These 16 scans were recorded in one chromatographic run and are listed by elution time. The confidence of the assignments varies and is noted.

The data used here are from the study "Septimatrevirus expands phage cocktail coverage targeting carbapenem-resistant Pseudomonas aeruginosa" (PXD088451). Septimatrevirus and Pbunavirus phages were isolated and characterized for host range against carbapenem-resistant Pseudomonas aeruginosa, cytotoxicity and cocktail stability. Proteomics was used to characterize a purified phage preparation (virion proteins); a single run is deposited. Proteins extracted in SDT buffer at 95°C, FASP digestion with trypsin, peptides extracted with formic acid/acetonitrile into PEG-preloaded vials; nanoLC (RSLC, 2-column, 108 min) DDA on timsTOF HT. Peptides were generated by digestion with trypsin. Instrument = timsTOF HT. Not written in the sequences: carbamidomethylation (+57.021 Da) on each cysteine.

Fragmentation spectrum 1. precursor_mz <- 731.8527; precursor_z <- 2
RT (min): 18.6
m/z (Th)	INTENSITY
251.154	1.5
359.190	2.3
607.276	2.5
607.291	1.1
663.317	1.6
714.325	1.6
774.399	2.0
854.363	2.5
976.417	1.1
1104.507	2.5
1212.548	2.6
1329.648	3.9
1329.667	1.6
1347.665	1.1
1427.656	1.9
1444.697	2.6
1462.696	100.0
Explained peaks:
359.190 y3 +PKD
774.399 y7
1212.548 y11
663.317 y12(2+) +L
251.154 b2 +HL
976.417 b9
1104.507 b10 +K
1329.648 b12 +PK
1462.696 p
Ranked matches:
  HLHDADTGEKPKD (confidence 0.90)
Modified residues: none
Formula: C61H95N19O23
Bond coverage: 6 of 12
Precursor neutral mass: 1461.691 Da

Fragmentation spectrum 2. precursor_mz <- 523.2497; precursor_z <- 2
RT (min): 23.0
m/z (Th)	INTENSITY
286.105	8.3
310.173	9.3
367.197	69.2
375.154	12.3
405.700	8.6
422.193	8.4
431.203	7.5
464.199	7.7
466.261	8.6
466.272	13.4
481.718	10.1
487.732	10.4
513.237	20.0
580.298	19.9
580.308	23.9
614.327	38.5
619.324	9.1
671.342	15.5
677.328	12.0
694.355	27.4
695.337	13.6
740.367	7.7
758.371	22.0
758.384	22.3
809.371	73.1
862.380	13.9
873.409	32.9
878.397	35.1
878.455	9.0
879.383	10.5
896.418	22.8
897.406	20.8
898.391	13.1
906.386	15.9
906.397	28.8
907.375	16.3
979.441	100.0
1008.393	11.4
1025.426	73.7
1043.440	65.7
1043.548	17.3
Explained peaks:
614.327 y6
671.342 y7 +G
758.384 y8 +S
873.409 y9 +D
487.732 y10(2+) +T
375.154 b4
740.367 y8-H2O
Ranked matches:
  ATDSGPVADGR (confidence 0.90)
Modified residues: none
Formula: C41H68N14O18
Bond coverage: 5 of 10
Precursor neutral mass: 1044.485 Da
Likely co-fragmented peptide: M(+15.99)SDNNVGYK (2+, m/z 522.23): y3 367.197, y5 580.308, y6 694.355, y8 896.418

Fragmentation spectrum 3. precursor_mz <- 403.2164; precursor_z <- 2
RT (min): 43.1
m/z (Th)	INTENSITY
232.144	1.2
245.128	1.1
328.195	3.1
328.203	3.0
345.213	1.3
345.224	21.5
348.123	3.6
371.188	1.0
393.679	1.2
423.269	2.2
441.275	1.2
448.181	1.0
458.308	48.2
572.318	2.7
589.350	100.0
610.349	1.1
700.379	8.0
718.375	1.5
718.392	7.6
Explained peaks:
232.144 y2 +GR
345.224 y3 +I
458.308 y4 +L
589.350 y5 +M
718.392 y6 +E
348.123 b3 +SEM
328.195 y3-NH3
572.318 y5-NH3
700.379 y6-H2O
Ranked matches:
  SEMLIGR (confidence 0.99)
Modified residues: none
Formula: C33H60N10O11S
Bond coverage: 5 of 6
Precursor neutral mass: 804.418 Da

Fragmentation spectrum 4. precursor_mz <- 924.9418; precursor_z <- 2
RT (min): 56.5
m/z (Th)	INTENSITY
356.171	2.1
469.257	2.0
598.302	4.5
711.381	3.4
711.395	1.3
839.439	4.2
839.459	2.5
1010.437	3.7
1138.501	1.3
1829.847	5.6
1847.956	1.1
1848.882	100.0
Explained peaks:
1010.437 y8
1138.501 y9 +Q
356.171 b3 +FHA
469.257 b4 +I
598.302 b5 +E
711.381 b6 +L
839.439 b7 +Q
1848.882 p
Ranked matches:
  FHAIELQPYSEEETR (confidence 0.90)
Modified residues: none
Formula: C82H121N21O28
Bond coverage: 5 of 14
Precursor neutral mass: 1847.869 Da

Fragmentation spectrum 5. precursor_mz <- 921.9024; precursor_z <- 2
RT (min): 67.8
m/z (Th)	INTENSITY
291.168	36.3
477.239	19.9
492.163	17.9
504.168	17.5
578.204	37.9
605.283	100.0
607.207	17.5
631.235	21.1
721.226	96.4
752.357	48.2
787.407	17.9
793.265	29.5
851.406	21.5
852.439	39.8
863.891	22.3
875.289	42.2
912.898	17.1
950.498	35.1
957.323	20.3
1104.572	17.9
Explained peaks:
291.168 y3 +GSK
477.239 y5 +AD
605.283 y7 +GA
752.357 y8 +F
950.498 y10 +VV
492.163 b4
721.226 b6 +ND
1104.572 y12-H2O
875.289 b8-H2O
912.898 p-H2O(2+)
Ranked matches:
  (-17.03)-QCGYNDATVVFGAADGSK (confidence 0.90)
Modified residues: cyclisation to pyroglutamate on the N-terminus
Formula: C78H115N21O29S
Bond coverage: 7 of 17
Precursor neutral mass: 1841.790 Da

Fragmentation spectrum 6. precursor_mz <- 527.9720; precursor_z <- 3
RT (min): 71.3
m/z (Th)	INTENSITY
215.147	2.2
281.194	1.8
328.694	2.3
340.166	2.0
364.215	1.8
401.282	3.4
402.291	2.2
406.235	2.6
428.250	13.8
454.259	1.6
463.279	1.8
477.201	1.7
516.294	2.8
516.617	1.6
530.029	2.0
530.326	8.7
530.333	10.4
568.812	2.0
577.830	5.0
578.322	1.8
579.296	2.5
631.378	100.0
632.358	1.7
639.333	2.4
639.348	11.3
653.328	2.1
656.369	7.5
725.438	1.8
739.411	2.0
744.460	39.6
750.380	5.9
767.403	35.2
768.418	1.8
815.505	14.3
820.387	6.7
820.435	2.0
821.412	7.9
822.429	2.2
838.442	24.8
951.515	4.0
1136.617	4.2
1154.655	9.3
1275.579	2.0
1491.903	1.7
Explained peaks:
401.282 y3 +LLR
530.333 y4 +E
631.378 y5 +T
744.460 y6 +I
815.505 y7 +A
1154.655 y10 +PNQ
577.830 y10(2+)
428.250 b4
639.348 b6 +PN
767.403 b7 +Q
838.442 b8 +A
951.515 b9 +I
463.279 y8-H2O(2+)
281.194 b3-H2O
750.380 b7-NH3
820.435 b8-H2O
821.412 b8-NH3
639.333 b12-NH3(2+)
739.411 a7
Ranked matches:
  GKLEPNQAITELLR (confidence 0.99)
Modified residues: none
Formula: C69H120N20O22
Bond coverage: 7 of 13
Precursor neutral mass: 1580.894 Da

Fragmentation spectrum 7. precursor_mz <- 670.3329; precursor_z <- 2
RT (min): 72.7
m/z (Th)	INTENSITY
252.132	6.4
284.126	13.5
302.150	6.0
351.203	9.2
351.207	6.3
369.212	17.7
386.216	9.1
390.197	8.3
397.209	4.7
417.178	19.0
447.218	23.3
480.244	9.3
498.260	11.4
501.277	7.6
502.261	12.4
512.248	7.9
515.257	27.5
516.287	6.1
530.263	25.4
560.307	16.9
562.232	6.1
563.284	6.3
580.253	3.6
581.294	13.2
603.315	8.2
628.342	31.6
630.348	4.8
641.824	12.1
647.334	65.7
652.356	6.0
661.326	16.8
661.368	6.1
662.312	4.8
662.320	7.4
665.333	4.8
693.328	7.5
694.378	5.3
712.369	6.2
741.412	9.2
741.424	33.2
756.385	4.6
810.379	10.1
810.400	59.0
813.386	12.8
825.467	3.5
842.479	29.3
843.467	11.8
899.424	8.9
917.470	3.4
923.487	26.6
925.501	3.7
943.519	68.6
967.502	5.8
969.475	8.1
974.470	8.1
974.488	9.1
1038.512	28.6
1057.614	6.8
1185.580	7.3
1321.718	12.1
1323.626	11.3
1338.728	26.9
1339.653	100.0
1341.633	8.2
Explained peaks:
390.197 y4
447.218 y5 +G
560.307 y6 +L
647.334 y7 +S
810.400 y8 +Y
923.487 y9 +L
1038.512 y10 +D
1185.580 y11 +F
641.824 y12(2+) +P
302.150 b3 +GPF
417.178 b4 +D
530.263 b5 +L
693.328 b6 +Y
512.248 b5-H2O
665.333 a6
661.326 p-H2O(2+)
1339.653 p
Ranked matches:
  GPFDLYSLGADGK (confidence 0.99)
Modified residues: none
Formula: C61H90N14O20
Bond coverage: 9 of 12
Precursor neutral mass: 1338.651 Da

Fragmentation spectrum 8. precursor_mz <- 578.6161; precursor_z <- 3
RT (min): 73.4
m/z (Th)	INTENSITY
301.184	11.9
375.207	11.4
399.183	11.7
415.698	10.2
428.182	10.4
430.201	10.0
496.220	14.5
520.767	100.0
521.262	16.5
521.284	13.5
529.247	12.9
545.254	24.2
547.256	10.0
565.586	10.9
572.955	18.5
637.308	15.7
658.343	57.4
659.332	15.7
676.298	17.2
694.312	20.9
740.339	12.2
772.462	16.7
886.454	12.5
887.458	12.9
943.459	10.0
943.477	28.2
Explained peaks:
301.184 y3 +GPK
545.254 y5 +ED
658.343 y6 +I
886.454 y8 +DL
943.477 y9 +G
520.767 y10(2+) +P
547.256 b5
694.312 b6 +F
399.183 y4-NH3
529.247 b5-H2O
676.298 b6-H2O
887.458 y8 M+1
Ranked matches:
  QYTPGFPGDLIEDGPK (confidence 0.90)
Modified residues: none
Formula: C79H116N18O26
Bond coverage: 7 of 15
Precursor neutral mass: 1732.826 Da

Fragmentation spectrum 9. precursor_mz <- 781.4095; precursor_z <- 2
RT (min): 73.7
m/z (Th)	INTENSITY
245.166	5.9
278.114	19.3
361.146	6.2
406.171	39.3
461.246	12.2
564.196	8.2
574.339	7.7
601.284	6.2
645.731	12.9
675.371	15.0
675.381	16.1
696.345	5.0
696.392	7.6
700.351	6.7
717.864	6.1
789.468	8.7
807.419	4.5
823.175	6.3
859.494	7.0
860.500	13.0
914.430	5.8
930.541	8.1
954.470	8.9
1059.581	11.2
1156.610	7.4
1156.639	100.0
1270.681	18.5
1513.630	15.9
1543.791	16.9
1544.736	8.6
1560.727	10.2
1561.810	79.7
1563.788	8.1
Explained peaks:
461.246 y3 +WQK
574.339 y4 +L
675.381 y5 +T
859.494 y7 +AI
930.541 y8 +A
1059.581 y9 +E
1156.639 y10 +P
1270.681 y11 +N
406.171 b4
278.114 internal YN
Ranked matches:
  AGYNPEAAITLWQK (confidence 0.99)
Modified residues: none
Formula: C72H108N18O21
Bond coverage: 8 of 13
Precursor neutral mass: 1560.804 Da

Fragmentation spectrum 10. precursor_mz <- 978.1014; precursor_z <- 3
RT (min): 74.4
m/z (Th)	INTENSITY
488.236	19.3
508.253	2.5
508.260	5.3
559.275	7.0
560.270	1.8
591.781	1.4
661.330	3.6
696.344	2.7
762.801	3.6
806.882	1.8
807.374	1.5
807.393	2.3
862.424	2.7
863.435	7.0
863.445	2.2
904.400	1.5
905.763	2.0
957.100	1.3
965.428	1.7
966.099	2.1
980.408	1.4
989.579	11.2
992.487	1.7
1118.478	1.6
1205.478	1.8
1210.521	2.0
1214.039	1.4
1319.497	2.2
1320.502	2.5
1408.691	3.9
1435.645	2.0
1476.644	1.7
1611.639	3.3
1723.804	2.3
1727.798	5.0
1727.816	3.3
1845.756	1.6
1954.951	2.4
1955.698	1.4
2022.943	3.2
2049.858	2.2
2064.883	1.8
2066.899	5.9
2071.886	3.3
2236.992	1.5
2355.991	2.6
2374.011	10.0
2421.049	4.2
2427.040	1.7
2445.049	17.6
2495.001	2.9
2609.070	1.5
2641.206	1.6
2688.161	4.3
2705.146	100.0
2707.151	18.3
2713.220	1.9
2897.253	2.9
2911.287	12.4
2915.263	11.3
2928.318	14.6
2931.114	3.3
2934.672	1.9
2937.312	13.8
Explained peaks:
488.236 y4
559.275 y5 +A
1205.478 y11
1320.502 y12 +D
762.801 y14(2+) +GF
1611.639 y15 +S
2495.001 y22
2705.146 y24 +PL
661.330 b11(2+)
1408.691 b12 +S
806.882 b14(2+) +GF
1727.798 b15 +D
2374.011 b21
2445.049 b22 +A
2688.161 y24-NH3
2355.991 b21-H2O
2427.040 b22-H2O
1214.039 b22-H2O(2+)
Ranked matches:
  NLPLIDEHEM(+15.99)LSGFDDDDDSVAPEDK (confidence 0.90)
Modified residues: oxidation on M10
Formula: C123H186N30O51S
Bond coverage: 8 of 25
Precursor neutral mass: 2931.282 Da

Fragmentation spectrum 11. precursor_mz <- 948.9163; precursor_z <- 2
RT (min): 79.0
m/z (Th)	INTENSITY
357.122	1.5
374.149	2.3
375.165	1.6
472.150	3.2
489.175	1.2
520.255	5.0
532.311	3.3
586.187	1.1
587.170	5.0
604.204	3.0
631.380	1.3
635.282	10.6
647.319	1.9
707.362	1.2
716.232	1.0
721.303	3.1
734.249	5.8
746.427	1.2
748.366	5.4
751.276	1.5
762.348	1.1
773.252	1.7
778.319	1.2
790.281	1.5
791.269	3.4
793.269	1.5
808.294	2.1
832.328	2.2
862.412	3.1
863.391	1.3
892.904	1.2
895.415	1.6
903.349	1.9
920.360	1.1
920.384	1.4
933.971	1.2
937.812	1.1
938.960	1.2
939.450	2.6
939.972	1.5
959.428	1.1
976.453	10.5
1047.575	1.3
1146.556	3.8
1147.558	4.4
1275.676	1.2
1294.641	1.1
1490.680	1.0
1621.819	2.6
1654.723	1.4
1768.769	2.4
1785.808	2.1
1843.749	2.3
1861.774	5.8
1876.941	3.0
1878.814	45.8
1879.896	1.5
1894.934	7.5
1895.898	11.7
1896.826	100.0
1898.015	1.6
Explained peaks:
520.255 y4
635.282 y5 +D
748.366 y6 +I
862.412 y7 +N
976.453 y8 +N
1146.556 y10 +GL
647.319 y11(2+) +F
762.348 y13(2+) +DD
1654.723 y14 +M
1768.769 y15 +N
374.149 b3 +QNM
489.175 b4 +D
604.204 b5 +D
751.276 b6 +F
808.294 b7 +G
959.428 y8-NH3
357.122 b3-NH3
472.150 b4-NH3
586.187 b5-H2O
587.170 b5-NH3
734.249 b6-NH3
790.281 b7-H2O
791.269 b7-NH3
1896.826 p
1147.558 y10 M+1
Ranked matches:
  QNMDDFGLNNIDDVMR (confidence 0.99)
Modified residues: none
Formula: C77H121N23O29S2
Bond coverage: 12 of 15
Precursor neutral mass: 1895.818 Da

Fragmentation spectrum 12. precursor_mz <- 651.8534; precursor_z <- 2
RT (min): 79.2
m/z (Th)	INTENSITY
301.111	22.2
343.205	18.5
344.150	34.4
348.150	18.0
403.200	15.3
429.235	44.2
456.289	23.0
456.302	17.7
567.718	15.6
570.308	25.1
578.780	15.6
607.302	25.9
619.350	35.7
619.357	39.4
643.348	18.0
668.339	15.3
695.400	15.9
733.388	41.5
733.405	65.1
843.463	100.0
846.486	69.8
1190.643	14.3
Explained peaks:
343.205 y3 +PAR
456.289 y4 +L
619.357 y5 +Y
733.405 y6 +N
846.486 y7 +L
344.150 b3 +IDD
570.308 b5 +IL
643.348 p-NH3(2+)
Ranked matches:
  IDDILNYLPAR (confidence 0.90)
Modified residues: none
Formula: C59H95N15O18
Bond coverage: 6 of 10
Precursor neutral mass: 1301.692 Da

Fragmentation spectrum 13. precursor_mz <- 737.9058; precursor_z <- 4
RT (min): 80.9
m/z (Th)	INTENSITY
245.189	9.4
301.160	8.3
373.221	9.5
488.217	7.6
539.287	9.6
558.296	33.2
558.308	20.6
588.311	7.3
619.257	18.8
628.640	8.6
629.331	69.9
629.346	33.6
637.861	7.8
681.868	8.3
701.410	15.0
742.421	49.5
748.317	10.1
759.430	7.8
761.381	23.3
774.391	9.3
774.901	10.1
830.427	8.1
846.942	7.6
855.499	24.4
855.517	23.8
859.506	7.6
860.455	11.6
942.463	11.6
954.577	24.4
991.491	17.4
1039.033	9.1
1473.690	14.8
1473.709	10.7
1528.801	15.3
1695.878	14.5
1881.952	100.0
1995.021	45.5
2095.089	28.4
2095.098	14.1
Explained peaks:
373.221 y3 +TPR
558.296 y5 +GQ
629.331 y6 +A
742.421 y7 +I
855.499 y8 +L
954.577 y9 +V
774.391 b15(2+)
1881.952 b18 +YNG
1995.021 b19 +I
846.942 b16-H2O(2+)
1039.033 b20-NH3(2+)
Ranked matches:
  ADPALDKDSHIVVVSYNGIVLIAGQTPR (confidence 0.90)
Modified residues: none
Formula: C131H214N36O41
Bond coverage: 8 of 27
Precursor neutral mass: 2947.594 Da

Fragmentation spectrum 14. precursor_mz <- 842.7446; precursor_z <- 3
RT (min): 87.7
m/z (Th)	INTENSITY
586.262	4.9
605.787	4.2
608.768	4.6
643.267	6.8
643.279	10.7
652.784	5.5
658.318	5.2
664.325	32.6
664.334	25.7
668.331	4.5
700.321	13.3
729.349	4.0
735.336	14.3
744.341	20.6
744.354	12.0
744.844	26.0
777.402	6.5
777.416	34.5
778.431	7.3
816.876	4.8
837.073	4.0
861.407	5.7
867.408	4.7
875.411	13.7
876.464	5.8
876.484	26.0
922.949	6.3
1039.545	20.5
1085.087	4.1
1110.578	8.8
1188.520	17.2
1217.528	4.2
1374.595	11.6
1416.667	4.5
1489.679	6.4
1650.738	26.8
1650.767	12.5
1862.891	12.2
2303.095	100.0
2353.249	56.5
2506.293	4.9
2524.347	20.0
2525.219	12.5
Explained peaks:
664.334 y6
777.416 y7 +I
876.484 y8 +V
1039.545 y9 +Y
1110.578 y10 +A
608.768 b10(2+)
744.341 b13(2+) +SLA
1650.738 b14 +Y
875.411 b15(2+) +V
1862.891 b16 +I
643.279 b11-H2O(2+)
735.336 b13-H2O(2+)
816.876 b14-H2O(2+)
922.949 b16-H2O(2+)
837.073 p-NH3(3+)
744.844 b13(2+) M+1
Ranked matches:
  GDQSEWERDISLAYVIPDGTFK (confidence 0.90)
Modified residues: none
Formula: C113H168N28O38
Bond coverage: 6 of 21
Precursor neutral mass: 2525.212 Da

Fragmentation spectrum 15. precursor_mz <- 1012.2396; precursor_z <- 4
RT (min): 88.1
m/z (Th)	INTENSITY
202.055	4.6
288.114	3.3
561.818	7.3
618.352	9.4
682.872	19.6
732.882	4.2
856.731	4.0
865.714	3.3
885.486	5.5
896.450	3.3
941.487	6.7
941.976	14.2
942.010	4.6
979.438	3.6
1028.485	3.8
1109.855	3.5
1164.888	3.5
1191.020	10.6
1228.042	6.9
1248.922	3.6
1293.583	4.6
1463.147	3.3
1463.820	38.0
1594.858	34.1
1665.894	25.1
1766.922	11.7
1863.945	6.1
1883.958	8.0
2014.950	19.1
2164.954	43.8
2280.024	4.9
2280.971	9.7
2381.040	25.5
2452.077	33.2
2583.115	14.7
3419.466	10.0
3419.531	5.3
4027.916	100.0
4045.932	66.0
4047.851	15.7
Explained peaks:
2164.954 y19
2280.024 y20 +D
2381.040 y21 +T
1191.020 y21(2+)
2452.077 y22 +A
2583.115 y23 +M
561.818 b10(2+)
618.352 b11(2+) +L
682.872 b12(2+) +E
1463.820 b13 +V
1594.858 b14 +M
1665.894 b15 +A
1766.922 b16 +T
941.487 b17(2+) +D
1863.945 b17-H2O
4045.932 p
Ranked matches:
  LLVNDPDKQVLEVMATDPVTFHPDEDGYDAAQAFER (confidence 0.60)
  something unlisted (confidence 0.40)
Precursor neutral mass: 4044.929 Da

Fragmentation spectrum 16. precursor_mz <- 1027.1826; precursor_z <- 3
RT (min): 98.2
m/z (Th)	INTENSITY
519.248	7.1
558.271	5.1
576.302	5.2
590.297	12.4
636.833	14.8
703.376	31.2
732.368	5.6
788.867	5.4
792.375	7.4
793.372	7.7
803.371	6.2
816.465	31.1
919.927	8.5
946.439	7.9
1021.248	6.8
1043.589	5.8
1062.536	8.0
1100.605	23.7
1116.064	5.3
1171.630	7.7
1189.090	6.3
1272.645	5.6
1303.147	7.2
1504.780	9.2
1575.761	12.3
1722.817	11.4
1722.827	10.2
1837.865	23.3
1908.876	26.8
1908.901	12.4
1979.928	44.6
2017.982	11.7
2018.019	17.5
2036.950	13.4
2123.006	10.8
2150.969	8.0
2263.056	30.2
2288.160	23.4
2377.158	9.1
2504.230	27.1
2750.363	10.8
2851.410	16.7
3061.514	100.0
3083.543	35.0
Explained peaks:
519.248 y4
590.297 y5 +A
703.376 y6 +L
816.465 y7 +I
1043.589 y9 +NL
1100.605 y10 +G
1171.630 y11 +A
1504.780 y14 +FDA
2018.019 y19
1116.064 y21(2+) +GR
2288.160 y22 +G
2504.230 y24 +DT
2750.363 y26 +FV
2851.410 y27 +T
576.302 b5
792.375 b7 +DT
1062.536 b10 +GGR
1272.645 b12 +PL
636.833 b12(2+)
1575.761 b15 +GMD
1722.817 b16 +F
1837.865 b17 +D
1908.876 b18 +A
1979.928 b19 +A
2036.950 b20 +G
2150.969 b21 +N
2377.158 b23 +LI
1189.090 b23(2+)
946.439 b18-NH3(2+)
Ranked matches:
  VETFVDTGGRPLGMDFDAAGNLILADAWK (confidence 0.99)
Modified residues: none
Formula: C138H211N35O43S
Bond coverage: 18 of 28
Precursor neutral mass: 3078.526 Da